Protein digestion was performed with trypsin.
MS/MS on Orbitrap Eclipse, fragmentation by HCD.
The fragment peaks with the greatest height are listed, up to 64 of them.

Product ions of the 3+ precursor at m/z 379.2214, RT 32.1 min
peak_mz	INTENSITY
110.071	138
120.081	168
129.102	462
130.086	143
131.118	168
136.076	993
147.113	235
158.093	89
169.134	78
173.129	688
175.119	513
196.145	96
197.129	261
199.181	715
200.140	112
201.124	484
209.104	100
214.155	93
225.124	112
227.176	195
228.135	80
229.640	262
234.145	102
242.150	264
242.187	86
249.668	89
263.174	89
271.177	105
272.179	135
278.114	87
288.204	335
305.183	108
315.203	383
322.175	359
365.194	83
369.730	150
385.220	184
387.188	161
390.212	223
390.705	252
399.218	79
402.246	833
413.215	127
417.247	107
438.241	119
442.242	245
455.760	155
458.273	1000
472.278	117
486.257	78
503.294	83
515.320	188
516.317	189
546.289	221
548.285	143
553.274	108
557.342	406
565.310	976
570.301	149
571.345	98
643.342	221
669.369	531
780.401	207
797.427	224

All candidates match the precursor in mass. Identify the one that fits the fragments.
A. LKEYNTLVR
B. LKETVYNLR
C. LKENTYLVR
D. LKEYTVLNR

B fits best.

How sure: secure
Ion assignments: y1 = 175.119 | y2 = 288.204 | y3 = 402.246 | y4 = 565.310 | b2 = 242.187 | b4 = 472.278 | b5 = 571.345 | y1-NH3 = 158.093 | y2-NH3 = 271.177 | y3-NH3 = 385.220 | y4-NH3 = 548.285 | immonium Y = 136.076